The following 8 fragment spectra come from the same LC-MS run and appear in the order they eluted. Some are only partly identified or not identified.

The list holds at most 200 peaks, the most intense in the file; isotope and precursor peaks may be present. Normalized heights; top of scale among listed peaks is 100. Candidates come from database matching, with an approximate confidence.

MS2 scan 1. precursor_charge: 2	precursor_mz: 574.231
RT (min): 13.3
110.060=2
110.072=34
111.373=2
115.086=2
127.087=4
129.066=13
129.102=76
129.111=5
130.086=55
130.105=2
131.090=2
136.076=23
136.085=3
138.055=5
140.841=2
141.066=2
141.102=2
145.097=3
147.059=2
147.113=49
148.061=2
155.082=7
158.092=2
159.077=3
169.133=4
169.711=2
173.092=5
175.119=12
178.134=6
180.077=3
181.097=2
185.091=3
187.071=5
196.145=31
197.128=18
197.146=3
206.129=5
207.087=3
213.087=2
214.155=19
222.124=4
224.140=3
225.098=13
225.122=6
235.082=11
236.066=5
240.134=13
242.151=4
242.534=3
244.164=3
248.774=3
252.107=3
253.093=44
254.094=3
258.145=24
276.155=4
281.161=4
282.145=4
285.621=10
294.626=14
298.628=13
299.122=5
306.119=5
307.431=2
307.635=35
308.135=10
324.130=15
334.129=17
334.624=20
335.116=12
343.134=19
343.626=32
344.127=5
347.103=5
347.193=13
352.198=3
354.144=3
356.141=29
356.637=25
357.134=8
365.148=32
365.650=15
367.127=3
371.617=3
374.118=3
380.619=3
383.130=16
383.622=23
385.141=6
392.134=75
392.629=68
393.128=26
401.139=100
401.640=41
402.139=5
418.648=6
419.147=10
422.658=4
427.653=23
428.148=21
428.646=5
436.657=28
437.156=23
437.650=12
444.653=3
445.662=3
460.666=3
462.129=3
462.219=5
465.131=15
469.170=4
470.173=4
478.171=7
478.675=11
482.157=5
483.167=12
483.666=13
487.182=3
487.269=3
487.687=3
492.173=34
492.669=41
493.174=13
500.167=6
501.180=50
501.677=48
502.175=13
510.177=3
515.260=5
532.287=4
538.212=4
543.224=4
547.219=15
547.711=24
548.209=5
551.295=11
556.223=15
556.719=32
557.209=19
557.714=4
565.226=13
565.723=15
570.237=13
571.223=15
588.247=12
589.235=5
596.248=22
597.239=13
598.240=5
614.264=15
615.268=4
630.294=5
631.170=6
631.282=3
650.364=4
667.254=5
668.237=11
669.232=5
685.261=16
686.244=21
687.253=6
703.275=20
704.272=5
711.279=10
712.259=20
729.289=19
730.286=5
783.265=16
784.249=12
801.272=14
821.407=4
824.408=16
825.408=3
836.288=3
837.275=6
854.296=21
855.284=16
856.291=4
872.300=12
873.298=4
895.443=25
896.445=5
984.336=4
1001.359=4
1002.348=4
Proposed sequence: QIGAYDDAEK plus a calcium ion in place of two protons (+37.947 Da), site not determined (40%)
Matched peaks:
129.10 y1-18
130.09 y1-17
130.11 y1-18 isotope
131.09 y1-17 isotope
136.08 imm(Y)
147.11 y1
214.16 a2
224.14 b2-18
225.12 b2-17
242.15 b2
258.15 y2-18
276.16 y2
281.16 b3-18
282.15 b3-17
347.19 y3
352.20 b4-18
444.65 y8-18(2+)
462.22 y4
515.26 b5-18
565.23 p-18(2+)
565.72 p-17(2+)
668.24 b6-18
686.24 b6
687.25 b6 isotope
783.27 b7-18
784.25 b7-17
801.27 b7
854.30 b8-18
855.28 b8-17
856.29 b8-17 isotope
1001.36 b9

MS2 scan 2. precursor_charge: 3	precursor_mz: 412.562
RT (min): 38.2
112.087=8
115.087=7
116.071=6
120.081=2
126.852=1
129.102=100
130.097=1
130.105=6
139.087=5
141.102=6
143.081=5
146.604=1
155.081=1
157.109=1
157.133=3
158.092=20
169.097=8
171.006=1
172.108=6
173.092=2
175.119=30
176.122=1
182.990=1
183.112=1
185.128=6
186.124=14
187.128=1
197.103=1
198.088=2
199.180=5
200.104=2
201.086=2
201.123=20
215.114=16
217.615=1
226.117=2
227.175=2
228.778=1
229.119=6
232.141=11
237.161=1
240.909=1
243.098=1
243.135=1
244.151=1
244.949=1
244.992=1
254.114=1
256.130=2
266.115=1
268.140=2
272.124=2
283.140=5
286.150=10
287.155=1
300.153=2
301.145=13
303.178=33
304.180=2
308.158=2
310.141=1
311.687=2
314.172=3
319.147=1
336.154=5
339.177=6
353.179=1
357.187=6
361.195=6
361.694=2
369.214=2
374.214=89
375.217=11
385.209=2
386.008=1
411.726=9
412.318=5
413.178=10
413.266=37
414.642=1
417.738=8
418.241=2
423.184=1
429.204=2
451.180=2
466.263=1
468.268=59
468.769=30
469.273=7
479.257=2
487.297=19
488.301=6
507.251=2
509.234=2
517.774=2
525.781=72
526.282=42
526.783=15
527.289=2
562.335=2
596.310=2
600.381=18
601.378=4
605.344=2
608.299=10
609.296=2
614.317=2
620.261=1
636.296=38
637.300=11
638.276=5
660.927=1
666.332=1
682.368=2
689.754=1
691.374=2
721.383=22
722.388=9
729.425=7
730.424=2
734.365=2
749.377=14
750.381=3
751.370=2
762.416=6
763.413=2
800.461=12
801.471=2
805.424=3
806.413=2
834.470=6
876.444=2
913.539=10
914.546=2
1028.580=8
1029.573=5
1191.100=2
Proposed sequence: GKDLAELIAAGR + a sodium ion in place of a proton (+21.982 Da) (site open) (90%)
Matched peaks:
112.09 imm(R-17)
115.09 int. AA-28
143.08 int. AA
157.11 y1-18
157.13 int. LA-28
158.09 y1-17
169.10 b2-17
173.09 int. AE-28
175.12 y1
176.12 y1 isotope
185.13 int. LA
186.12 b2
187.13 b2 isotope
199.18 int. LI-28
200.10 int. AAG
201.09 int. AE
215.11 y2-17
227.18 int. LI
232.14 y2
243.14 int. EL
244.15 y5(2+)
286.15 y3-17
287.16 y3-17 isotope
303.18 y3
304.18 y3 isotope
310.14 b6-17(2+)
314.17 int. LAE
357.19 y4-17
374.21 y4
375.22 y4 isotope
451.18 int. D[Cation:Na]LAE
479.26 a5
487.30 y5
488.30 y5 isotope
507.25 b5
525.78 y10(2+)
526.28 y10(2+) isotope
526.78 y10(2+) 2nd isotope
527.29 y10(2+) 3rd isotope
600.38 y6
608.30 a6
636.30 b6
637.30 b6 isotope
721.38 a7
722.39 a7 isotope
729.43 y7
730.42 y7 isotope
749.38 b7
750.38 b7 isotope
800.46 y8
801.47 y8 isotope
913.54 y9
914.55 y9 isotope

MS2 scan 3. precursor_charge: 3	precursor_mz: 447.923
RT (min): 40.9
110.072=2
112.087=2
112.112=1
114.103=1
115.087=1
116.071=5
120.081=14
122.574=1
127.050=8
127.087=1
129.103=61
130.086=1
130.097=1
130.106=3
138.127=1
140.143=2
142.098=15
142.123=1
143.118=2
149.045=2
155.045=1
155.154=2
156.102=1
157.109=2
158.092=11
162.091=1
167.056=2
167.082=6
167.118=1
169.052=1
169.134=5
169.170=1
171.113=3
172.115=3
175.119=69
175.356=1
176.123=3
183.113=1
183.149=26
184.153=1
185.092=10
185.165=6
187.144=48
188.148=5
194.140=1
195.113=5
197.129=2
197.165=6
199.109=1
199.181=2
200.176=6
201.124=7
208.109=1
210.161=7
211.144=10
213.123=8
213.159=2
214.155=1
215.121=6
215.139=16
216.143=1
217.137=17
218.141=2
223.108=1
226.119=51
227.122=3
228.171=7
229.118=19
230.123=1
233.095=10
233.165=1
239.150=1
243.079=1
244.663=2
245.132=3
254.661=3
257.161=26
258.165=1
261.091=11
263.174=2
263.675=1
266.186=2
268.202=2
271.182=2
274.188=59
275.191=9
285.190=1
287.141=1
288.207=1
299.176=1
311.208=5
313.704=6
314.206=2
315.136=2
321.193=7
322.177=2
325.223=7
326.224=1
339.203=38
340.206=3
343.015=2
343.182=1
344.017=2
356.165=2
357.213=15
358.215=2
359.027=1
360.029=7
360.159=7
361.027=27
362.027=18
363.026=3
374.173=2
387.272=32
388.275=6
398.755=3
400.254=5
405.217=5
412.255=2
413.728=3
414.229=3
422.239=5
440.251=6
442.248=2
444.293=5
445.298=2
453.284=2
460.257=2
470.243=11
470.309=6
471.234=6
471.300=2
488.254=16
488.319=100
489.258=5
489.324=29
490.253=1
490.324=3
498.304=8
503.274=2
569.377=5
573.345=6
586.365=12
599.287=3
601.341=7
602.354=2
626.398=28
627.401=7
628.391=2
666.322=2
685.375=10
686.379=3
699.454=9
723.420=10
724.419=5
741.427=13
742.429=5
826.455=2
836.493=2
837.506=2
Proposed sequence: no confident match

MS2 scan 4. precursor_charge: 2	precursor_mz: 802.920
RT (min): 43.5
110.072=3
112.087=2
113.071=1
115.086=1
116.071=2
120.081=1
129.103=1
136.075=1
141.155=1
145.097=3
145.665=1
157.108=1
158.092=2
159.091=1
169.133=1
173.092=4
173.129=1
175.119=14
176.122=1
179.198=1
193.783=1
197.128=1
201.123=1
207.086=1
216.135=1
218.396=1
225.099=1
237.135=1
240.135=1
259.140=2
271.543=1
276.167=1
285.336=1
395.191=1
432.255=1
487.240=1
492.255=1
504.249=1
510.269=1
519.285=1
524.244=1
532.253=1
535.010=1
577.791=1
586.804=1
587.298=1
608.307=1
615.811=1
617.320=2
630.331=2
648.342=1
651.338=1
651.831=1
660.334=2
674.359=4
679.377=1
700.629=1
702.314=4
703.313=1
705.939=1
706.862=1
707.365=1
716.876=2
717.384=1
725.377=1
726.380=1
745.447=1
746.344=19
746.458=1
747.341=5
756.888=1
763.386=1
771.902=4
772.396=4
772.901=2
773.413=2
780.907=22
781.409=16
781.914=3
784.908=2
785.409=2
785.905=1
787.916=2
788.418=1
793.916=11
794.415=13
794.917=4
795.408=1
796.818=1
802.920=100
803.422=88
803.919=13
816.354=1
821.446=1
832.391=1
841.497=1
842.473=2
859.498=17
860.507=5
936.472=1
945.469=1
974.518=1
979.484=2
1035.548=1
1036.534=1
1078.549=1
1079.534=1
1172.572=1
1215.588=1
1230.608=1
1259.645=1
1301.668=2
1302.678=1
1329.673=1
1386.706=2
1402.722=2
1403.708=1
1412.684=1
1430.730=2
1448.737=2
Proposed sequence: none found

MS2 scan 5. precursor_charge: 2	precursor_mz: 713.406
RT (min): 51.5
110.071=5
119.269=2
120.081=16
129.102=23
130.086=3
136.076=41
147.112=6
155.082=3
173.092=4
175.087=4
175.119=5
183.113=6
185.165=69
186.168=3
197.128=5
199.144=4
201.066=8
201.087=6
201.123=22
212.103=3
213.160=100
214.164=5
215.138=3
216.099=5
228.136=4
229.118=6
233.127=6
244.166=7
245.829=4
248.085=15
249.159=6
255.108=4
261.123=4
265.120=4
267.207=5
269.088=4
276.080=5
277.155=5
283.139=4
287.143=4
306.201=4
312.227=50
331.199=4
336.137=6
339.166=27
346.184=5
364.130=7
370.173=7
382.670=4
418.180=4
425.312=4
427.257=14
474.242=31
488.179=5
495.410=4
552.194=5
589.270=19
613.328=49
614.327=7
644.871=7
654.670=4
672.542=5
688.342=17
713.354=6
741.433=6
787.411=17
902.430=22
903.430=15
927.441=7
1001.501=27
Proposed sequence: unassigned

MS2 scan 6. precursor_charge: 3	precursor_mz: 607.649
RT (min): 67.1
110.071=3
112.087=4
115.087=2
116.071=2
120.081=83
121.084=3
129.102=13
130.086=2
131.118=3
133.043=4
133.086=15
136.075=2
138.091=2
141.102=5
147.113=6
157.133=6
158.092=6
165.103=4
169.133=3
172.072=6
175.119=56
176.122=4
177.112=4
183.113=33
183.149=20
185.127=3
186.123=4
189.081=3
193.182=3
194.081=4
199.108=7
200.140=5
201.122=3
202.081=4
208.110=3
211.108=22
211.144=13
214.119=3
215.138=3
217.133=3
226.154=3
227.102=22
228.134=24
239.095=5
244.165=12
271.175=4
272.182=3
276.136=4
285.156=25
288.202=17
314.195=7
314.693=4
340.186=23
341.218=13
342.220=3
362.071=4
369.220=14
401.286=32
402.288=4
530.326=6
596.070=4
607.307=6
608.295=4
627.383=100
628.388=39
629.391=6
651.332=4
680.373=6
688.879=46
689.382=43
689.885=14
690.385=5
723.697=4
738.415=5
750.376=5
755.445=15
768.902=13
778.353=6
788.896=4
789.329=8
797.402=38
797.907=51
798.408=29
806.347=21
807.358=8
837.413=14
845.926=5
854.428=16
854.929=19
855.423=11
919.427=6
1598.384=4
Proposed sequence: LNGC[Carbamidomethyl]PIELFQPEILR with a sodium ion in place of a proton (+21.982 Da); the site is not settled (90%)
Matched peaks:
112.09 imm(R-17)
120.08 imm(F)
121.08 imm(F) isotope
133.04 imm(C(cam))
158.09 y1-17
172.07 int. NG
175.12 y1
176.12 y1 isotope
183.15 int. PI-28
199.11 int. PE-28
200.14 a2
211.11 b2-17
211.14 int. PI
227.10 int. PE
228.13 b2
271.18 y2-17
276.14 int. FQ
285.16 b3
288.20 y2
314.20 y5(2+)
340.19 int. PEI
369.22 y6-18(2+)
401.29 y3
402.29 y3 isotope
530.33 y4
627.38 y5
628.39 y5 isotope
629.39 y5 2nd isotope
680.37 y11-17(2+)
688.88 y11(2+)
689.38 y11(2+) isotope
689.89 y11(2+) 2nd isotope
690.39 y11(2+) 3rd isotope
738.42 y6-17
750.38 int. PIE[Cation:Na]LFQ
755.45 y6
768.90 y12(2+)
778.35 a7
788.90 y13-17(2+)
789.33 b7-17
797.40 y13(2+)
797.91 y13(2+) isotope
798.41 y13(2+) 2nd isotope
806.35 b7
807.36 b7 isotope
845.93 y14-17(2+)
854.43 y14(2+)
854.93 y14(2+) isotope
855.42 y14(2+) 2nd isotope
919.43 b8

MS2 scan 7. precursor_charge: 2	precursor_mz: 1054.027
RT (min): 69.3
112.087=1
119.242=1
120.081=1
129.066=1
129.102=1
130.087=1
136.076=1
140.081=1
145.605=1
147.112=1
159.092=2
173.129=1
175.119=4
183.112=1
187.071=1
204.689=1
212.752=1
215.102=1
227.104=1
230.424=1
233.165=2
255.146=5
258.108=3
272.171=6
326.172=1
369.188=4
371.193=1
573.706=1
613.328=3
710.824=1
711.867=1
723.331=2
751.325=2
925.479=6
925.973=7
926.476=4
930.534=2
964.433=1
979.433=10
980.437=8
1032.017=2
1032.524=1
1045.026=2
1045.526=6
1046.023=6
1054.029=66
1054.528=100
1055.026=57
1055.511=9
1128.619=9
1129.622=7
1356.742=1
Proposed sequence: AGELSAAEIDNLMTIVANPR + a sodium ion in place of a proton (+21.982 Da) (site open) (40%)
Matched peaks:
112.09 imm(R-17)
129.07 b2
175.12 y1
187.07 int. GE
255.15 y2-17
258.11 b3
272.17 y2
369.19 y3-17
371.19 b4
613.33 y11-18(2+)
723.33 a8
751.33 b8
925.48 y17(2+)
925.97 y17(2+) isotope
926.48 y17(2+) 2nd isotope
979.43 b10
980.44 b10 isotope
1045.03 p-18(2+)
1045.53 p-17(2+)
1046.02 p-17(2+) isotope
1054.03 p(2+)
1054.53 p(2+) isotope
1055.03 p(2+) 2nd isotope
1128.62 y10
1129.62 y10 isotope
1356.74 y12

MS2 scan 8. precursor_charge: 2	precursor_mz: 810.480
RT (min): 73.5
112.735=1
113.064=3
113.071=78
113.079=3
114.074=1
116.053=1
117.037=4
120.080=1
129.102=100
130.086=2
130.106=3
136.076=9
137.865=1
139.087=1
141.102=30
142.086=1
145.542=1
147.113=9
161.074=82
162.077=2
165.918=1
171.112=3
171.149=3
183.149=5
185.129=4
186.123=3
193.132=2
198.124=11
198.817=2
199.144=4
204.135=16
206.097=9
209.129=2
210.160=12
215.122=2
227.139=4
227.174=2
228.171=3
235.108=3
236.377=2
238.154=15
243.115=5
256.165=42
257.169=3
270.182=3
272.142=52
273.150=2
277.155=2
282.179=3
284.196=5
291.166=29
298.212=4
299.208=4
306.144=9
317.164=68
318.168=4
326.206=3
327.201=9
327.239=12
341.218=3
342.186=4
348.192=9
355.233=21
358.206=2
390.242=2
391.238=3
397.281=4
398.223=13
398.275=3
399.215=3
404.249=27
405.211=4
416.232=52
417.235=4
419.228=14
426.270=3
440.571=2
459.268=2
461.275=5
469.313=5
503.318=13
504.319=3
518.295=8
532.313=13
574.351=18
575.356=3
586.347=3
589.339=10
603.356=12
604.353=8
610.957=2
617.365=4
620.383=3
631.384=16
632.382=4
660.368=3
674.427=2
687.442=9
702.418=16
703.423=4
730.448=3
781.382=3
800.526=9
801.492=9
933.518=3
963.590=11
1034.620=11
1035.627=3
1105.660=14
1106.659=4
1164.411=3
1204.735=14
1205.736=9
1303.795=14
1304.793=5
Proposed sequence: [Carbamidomethyl]-MKVVAAYLLAVLSGK (35%) / M[Carbamidomethyl]KVVAAYLLAVLSGK (30%) / MK[Carbamidomethyl]VVAAYLLAVLSGK (10%)
Same sequence; the site is what is uncertain.
Matched peaks under the best match:
129.10 y1-18
130.09 y1-17
130.11 y1-18 isotope
136.08 imm(Y)
147.11 y1
161.07 a1
162.08 a1 isotope
186.12 y2-18
204.14 y2
270.18 int. VVA
273.15 y3-18
284.20 int. LAV
291.17 y3
298.21 int. LLA
306.14 int. AAY
317.16 b2
318.17 b2 isotope
327.24 int. KVV
341.22 int. VVAA
348.19 int. AYL
397.28 int. LLAV
398.22 b3-18
398.28 int. KVVA
404.25 y4
405.21 int. VAAY
416.23 b3
417.24 b3 isotope
419.23 int. AAYL
461.28 int. AYLL
503.32 y5
504.32 y5 isotope
574.35 y6
575.36 y6 isotope
586.35 b5
687.44 y7
800.53 y8
933.52 b8
963.59 y9
1034.62 y10
1035.63 y10 isotope
1105.66 y11
1106.66 y11 isotope
1204.74 y12
1205.74 y12 isotope
1303.80 y13
1304.79 y13 isotope

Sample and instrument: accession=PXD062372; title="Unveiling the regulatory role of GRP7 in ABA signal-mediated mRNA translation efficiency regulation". The sample was obtained from Arabidopsis thaliana. Anti-FLAG immunoprecipitation from three-day-old seedlings; elution in SDS buffer, Coomassie gel, in-gel DTT reduction, iodoacetamide alkylation, trypsin digestion, acetonitrile peptide extraction; nanoLC-MS/MS on Q Exactive. The sample: material: seedlings, 3 days old; strain: Col-0; genotype: pACTIN2::FLAG-eL18y transgenic; extract: anti-FLAG immunoprecipitate; method: in-gel digest, nanoLC-MS/MS Q Exactive. Proteolysis: trypsin. The fragmentation method was HCD.